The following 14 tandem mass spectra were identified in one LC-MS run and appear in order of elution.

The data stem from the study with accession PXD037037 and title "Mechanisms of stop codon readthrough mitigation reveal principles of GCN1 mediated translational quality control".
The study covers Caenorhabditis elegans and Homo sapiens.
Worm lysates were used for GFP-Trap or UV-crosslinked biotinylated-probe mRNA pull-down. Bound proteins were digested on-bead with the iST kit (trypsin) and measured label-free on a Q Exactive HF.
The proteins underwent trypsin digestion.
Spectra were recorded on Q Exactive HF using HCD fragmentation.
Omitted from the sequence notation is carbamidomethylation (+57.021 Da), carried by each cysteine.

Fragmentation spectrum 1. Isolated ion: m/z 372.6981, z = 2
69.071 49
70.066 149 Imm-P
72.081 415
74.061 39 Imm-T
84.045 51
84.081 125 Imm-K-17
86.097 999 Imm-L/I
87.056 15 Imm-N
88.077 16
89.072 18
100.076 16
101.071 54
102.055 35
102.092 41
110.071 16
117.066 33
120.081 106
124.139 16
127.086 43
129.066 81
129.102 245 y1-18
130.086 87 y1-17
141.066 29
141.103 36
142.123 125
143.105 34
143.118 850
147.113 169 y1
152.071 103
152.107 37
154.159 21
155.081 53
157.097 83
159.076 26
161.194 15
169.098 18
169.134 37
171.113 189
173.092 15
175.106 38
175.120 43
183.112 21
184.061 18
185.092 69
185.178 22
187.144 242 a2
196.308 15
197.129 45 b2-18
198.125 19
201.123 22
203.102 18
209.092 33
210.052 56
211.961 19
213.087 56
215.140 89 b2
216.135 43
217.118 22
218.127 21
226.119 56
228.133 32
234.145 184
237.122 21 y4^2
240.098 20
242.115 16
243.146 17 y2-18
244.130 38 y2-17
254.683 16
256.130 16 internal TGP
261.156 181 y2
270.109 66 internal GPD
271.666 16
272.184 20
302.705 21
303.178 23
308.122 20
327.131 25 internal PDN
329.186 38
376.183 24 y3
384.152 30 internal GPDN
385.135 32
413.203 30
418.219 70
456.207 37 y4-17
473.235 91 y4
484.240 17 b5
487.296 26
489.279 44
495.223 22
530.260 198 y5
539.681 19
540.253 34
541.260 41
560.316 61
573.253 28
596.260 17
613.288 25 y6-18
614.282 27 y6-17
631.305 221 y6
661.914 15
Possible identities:
* ITGPDNK | high

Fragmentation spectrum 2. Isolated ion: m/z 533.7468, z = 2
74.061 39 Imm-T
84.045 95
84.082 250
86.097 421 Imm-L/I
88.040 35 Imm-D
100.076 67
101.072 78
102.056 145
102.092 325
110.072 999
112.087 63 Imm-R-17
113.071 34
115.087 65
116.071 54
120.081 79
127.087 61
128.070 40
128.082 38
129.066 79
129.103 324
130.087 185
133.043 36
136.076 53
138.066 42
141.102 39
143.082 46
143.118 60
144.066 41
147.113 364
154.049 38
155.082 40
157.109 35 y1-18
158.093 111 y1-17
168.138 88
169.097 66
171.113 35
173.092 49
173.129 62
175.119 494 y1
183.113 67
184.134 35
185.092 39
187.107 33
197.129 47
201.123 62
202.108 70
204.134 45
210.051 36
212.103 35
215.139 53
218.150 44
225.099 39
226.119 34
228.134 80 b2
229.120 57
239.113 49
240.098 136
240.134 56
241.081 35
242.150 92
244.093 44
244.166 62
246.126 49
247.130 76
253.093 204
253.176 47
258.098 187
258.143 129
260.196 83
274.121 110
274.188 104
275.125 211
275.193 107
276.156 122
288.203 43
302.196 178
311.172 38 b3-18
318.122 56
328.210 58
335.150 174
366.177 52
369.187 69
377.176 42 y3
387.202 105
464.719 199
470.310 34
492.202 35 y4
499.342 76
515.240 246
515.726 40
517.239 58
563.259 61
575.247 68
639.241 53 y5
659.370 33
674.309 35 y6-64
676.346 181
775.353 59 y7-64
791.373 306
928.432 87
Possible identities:
* LNTVM(+15.99)DSDR | fairly high

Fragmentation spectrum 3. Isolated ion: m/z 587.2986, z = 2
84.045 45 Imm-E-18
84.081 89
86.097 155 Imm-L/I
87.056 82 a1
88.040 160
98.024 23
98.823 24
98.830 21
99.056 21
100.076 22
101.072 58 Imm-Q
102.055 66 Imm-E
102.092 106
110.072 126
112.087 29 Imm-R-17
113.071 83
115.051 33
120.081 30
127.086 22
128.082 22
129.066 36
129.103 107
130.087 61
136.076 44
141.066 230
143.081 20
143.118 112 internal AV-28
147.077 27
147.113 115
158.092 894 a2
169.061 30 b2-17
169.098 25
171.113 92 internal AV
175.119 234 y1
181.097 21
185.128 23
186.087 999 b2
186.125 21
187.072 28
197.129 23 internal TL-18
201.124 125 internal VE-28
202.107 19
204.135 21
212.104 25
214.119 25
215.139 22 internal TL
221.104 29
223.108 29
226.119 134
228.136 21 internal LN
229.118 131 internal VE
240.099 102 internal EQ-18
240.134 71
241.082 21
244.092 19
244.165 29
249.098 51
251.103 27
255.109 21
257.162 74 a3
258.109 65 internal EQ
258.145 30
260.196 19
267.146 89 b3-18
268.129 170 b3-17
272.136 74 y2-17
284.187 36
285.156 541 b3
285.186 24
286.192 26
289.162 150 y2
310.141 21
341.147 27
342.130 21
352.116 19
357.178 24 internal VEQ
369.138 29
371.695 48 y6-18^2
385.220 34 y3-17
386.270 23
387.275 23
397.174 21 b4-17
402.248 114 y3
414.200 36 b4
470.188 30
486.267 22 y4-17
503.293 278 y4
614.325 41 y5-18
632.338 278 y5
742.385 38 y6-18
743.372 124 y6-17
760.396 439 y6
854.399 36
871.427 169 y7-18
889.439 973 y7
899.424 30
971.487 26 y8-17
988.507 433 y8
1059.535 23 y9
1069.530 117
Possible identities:
* NAVEQETLNR | high
Protein: Intermediate filament protein ifa-4 (ifa-4, P90900)

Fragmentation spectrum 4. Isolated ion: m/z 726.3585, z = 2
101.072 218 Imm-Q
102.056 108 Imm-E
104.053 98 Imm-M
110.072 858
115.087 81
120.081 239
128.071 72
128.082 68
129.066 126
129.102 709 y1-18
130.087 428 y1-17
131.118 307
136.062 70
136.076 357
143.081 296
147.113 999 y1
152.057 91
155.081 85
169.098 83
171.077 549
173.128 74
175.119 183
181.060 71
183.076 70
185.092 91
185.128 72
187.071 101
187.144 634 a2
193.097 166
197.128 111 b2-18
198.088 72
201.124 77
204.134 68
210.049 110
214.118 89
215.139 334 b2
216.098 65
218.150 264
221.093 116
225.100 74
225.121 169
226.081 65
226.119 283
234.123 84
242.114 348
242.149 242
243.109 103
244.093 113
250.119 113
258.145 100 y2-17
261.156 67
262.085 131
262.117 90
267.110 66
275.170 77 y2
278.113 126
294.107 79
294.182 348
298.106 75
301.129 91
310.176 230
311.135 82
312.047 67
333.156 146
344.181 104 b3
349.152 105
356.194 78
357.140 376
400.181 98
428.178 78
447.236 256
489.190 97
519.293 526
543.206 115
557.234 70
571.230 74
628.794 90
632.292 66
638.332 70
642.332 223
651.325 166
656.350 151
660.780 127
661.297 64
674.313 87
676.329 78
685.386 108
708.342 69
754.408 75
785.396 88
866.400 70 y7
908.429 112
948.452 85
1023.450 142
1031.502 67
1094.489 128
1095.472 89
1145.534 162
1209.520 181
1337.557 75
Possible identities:
* TIELEM(+15.99)QTSQQK | fairly high
Protein: LUC7 related splicing factor homolog (CELE_Y119D3B.12, H2L0S8)

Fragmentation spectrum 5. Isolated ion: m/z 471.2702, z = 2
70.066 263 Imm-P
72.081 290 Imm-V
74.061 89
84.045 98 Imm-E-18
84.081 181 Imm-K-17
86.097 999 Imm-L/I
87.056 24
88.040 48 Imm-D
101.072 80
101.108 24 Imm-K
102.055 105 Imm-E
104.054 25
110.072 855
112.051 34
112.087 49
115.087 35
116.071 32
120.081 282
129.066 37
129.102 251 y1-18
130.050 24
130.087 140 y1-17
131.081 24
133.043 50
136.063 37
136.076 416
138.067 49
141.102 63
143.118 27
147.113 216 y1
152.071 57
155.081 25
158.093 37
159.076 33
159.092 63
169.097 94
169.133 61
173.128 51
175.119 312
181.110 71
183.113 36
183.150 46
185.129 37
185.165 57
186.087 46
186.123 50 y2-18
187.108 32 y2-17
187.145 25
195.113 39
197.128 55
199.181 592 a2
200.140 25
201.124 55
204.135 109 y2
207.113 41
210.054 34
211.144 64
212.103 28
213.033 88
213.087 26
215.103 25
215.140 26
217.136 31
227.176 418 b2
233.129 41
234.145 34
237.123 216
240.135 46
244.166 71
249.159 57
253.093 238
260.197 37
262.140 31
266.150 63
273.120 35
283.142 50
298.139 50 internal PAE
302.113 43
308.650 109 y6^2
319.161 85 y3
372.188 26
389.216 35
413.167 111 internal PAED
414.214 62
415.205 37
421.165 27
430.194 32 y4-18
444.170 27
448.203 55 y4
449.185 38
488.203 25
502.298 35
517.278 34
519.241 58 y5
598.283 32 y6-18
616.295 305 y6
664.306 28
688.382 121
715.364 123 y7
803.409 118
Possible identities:
* IIVPAEDGK | high
Protein: BTB domain-containing protein (ivns-1, Q21854)
Likely interfering peptide: HDWIVDR/2 at m/z 470.73, with y1 175.119, b2 253.093, y3 389.216, y4 502.298, y5 688.382, y6 803.409

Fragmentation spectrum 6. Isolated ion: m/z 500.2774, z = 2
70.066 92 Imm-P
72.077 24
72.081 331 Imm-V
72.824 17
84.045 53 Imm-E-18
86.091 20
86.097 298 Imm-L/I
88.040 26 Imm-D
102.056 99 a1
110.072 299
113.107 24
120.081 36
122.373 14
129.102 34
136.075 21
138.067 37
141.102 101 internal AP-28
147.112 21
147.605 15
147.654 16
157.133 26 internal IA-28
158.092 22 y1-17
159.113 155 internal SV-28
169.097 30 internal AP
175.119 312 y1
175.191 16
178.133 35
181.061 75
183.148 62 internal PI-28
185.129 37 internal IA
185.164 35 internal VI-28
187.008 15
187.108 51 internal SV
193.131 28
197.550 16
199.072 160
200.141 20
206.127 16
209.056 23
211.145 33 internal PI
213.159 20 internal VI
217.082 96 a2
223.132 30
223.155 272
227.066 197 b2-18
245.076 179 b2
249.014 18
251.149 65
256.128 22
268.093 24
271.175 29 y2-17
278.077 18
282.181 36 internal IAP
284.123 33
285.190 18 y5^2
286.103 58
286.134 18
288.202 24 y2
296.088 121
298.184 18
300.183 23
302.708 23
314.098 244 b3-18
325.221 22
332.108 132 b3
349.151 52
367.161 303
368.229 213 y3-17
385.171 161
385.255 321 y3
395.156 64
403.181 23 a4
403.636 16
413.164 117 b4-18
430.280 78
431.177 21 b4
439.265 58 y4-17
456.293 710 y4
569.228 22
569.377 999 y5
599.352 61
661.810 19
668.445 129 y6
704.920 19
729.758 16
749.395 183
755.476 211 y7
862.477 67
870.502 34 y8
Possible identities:
* EDSVIAPIR | high
Protein: Cytochrome c oxidase subunit 4 (cox-4, Q9U329)

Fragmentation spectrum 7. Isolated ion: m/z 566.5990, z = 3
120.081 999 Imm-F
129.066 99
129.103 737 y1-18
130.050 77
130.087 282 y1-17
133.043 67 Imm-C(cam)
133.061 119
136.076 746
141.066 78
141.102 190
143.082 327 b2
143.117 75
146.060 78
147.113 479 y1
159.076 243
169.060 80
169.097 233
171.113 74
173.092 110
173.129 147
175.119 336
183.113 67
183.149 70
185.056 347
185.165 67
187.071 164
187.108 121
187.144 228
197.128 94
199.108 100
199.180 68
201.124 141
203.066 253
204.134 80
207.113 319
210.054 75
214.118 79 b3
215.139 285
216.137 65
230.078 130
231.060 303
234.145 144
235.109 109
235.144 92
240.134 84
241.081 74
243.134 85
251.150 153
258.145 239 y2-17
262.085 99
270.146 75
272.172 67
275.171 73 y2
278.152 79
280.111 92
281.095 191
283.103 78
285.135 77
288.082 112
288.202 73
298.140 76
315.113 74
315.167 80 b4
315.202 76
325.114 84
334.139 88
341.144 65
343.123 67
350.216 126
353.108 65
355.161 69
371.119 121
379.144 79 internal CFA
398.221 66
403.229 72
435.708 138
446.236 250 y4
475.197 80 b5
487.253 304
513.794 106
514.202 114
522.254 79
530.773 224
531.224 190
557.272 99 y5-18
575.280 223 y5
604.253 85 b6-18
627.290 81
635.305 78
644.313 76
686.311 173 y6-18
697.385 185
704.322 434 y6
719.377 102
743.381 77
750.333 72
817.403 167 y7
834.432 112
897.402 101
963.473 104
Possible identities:
* AAATCFASTIEEGNQK | high
Protein: DUF19 domain-containing protein (CELE_T19B10.2, Q22562)

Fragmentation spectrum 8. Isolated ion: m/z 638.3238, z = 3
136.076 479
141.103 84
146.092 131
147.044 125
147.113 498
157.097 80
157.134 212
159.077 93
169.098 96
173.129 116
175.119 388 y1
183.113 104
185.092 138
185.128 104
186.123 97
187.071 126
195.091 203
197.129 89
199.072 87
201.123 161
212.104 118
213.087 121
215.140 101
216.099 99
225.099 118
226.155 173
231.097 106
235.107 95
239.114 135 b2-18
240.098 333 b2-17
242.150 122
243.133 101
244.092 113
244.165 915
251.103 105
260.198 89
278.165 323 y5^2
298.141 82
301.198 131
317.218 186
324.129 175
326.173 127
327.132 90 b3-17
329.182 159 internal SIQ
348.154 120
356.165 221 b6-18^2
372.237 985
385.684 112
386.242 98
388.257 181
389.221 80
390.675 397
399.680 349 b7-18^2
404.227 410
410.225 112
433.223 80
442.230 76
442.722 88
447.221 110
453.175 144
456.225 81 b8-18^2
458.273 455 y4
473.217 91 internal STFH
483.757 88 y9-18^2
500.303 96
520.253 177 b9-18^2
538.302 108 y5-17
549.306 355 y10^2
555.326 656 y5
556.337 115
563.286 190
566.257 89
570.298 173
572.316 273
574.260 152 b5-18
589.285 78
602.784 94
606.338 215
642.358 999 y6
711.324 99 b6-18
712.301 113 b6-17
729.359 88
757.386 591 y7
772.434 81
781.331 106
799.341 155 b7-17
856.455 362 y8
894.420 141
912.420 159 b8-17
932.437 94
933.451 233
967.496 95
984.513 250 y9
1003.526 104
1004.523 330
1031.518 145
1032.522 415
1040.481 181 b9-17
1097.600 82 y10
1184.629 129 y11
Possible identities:
* QQSTFHSIQVDSPPSVR | high
Protein: Low-density lipoprotein receptor-related protein (lrp-1, Q04833)

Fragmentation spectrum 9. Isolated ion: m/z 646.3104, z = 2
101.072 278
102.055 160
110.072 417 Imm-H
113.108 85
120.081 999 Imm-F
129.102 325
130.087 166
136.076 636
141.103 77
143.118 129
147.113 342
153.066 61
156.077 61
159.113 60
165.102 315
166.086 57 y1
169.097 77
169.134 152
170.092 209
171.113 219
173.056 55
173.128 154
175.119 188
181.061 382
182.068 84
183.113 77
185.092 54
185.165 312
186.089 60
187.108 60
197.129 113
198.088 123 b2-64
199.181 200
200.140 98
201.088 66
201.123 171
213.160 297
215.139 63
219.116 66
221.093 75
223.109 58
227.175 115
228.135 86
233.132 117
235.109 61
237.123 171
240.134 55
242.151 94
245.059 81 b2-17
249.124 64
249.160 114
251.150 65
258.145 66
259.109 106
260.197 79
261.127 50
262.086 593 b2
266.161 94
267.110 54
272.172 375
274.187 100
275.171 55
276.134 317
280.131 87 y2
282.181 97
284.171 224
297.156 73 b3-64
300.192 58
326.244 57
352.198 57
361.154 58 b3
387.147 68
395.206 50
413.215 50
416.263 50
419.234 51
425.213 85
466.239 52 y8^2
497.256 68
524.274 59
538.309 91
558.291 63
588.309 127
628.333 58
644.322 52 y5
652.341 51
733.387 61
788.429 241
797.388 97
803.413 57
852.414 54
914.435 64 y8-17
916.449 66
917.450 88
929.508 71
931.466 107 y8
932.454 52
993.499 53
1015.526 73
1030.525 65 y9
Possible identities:
* NM(+15.99)VSVTHLNNF | fairly high
Protein: Epithelial membrane protein 2 (C10A4.9, H8W3X0)

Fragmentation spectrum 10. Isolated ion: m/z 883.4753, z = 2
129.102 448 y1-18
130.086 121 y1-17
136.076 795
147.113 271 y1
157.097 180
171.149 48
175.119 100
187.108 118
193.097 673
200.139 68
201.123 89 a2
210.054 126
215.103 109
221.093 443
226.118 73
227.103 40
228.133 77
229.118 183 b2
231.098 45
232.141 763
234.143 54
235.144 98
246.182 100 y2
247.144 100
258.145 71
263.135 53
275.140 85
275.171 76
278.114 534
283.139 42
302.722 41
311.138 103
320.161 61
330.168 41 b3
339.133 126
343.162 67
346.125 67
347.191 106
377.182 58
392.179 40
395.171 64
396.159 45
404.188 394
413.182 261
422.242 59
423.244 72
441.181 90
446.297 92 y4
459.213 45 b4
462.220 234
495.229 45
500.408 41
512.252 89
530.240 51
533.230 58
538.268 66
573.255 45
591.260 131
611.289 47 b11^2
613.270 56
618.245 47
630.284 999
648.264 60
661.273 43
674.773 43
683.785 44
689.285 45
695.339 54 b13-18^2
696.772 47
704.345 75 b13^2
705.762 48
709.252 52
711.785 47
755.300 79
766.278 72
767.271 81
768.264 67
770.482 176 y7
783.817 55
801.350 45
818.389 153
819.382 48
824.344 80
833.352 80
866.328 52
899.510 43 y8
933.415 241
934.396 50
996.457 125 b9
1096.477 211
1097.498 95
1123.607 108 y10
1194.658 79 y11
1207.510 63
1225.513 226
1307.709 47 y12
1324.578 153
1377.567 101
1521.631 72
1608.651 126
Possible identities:
* IDTELASHEPQVSLVK | fairly high
Protein: Spectrin alpha chain (spc-1, Q21408)

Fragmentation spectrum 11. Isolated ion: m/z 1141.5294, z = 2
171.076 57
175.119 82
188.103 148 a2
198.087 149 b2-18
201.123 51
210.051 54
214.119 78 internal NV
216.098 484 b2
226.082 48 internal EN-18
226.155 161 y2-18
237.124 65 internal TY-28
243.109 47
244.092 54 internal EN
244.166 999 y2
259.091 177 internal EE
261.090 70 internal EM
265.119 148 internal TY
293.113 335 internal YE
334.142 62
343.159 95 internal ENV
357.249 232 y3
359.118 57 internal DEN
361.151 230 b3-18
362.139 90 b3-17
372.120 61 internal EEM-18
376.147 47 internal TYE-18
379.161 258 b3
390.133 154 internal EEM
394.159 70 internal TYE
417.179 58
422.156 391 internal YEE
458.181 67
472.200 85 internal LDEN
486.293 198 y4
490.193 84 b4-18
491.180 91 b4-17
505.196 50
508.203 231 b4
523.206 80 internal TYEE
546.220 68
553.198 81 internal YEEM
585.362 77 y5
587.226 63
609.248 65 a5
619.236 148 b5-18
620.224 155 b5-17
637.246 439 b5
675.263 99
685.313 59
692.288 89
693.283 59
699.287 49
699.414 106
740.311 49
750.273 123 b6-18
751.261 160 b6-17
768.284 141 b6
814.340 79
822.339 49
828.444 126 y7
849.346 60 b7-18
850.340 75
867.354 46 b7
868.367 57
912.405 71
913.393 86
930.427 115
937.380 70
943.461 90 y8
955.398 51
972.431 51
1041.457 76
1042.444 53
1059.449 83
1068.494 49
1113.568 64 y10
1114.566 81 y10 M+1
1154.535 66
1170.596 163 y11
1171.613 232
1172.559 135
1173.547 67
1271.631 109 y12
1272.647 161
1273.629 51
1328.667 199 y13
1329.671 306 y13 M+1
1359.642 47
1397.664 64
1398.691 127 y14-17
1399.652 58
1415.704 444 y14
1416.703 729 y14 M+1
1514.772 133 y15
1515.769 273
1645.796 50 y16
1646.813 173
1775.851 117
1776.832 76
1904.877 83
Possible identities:
* NTYEEMVSGTGGLDENVELPK | high
Protein: AFG3-like protein spg-7 (spg-7, Q9N3T5)

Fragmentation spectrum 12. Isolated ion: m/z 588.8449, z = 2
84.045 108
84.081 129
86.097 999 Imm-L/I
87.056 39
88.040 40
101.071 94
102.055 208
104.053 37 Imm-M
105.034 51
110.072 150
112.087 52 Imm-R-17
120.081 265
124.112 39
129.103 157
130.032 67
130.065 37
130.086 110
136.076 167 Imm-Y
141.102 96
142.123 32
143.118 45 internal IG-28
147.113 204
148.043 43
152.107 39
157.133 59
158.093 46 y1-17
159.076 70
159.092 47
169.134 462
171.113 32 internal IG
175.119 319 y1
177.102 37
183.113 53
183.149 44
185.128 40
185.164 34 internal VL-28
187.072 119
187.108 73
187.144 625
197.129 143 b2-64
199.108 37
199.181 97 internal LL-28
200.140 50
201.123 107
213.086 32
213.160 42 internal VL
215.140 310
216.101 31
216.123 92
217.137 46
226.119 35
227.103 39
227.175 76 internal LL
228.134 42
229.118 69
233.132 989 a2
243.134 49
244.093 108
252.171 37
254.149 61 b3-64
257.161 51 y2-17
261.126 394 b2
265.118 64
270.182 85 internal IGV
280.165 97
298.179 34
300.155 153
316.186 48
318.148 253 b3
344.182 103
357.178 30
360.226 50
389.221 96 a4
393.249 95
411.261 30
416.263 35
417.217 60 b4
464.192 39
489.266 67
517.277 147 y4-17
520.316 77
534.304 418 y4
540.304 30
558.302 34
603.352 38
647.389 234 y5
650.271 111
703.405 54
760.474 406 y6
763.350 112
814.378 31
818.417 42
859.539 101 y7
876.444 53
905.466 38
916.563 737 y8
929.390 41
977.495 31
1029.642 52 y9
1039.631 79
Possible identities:
* M(+15.99)IGVLLPYVR | high
Protein: Innexin-5 (inx-5, Q23027)

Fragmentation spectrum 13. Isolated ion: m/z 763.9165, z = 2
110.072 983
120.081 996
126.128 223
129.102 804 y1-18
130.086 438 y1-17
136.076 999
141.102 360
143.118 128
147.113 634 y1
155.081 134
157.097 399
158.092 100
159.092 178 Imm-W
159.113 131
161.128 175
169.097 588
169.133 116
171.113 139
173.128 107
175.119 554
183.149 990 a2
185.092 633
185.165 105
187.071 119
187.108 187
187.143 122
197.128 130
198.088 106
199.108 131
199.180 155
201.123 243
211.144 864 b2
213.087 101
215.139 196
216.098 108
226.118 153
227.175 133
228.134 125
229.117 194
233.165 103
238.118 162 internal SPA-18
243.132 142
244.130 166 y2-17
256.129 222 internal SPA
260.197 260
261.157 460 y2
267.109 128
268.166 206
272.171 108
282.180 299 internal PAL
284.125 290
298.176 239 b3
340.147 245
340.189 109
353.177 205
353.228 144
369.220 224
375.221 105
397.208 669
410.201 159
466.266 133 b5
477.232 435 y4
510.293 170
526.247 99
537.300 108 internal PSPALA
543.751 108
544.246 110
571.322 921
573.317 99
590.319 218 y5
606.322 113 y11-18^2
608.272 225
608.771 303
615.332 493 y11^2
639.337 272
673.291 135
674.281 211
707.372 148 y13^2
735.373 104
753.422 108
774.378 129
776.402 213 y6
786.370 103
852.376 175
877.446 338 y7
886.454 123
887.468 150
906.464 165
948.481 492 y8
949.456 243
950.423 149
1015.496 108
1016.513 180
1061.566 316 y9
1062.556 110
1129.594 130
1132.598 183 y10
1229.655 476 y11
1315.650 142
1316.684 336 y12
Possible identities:
* IPSPALATWISENK | high
Protein: ANK_REP_REGION domain-containing protein (CELE_F22G12.4, O45398)

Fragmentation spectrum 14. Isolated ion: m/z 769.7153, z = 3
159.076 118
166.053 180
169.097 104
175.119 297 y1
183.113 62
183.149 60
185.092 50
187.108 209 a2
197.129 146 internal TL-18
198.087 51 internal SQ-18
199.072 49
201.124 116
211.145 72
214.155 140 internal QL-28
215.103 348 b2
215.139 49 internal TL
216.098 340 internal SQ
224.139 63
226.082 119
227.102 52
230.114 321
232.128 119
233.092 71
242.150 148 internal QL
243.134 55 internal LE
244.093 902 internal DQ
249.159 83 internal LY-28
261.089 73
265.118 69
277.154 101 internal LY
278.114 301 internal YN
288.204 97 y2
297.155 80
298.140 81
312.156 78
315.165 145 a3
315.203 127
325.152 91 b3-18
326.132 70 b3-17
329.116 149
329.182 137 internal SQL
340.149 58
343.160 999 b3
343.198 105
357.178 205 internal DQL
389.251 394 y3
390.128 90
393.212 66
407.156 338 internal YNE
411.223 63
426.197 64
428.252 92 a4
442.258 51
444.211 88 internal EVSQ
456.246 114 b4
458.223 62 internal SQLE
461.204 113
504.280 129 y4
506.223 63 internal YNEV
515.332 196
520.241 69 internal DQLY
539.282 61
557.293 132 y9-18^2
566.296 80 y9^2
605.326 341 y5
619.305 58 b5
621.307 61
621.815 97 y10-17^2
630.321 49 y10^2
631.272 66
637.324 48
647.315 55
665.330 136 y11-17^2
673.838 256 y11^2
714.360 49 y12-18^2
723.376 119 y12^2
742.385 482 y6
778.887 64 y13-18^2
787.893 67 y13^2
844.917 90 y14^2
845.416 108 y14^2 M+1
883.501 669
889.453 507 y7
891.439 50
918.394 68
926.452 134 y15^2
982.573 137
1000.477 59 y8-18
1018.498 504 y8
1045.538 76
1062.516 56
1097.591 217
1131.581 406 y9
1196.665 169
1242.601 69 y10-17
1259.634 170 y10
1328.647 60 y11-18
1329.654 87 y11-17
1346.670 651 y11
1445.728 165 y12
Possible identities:
* VDQLYNEVSQLEFHTDTLR | high
Protein: Putative acid phosphatase 5 (pho-5, Q10944)
Likely interfering peptide: TGAIVDVPVGDGLLGR/2 at m/z 769.93, with b2 159.076, b3 230.114, b4 343.198, y5 515.332, y9 883.501, y10 982.573, y11 1097.591, y12 1196.665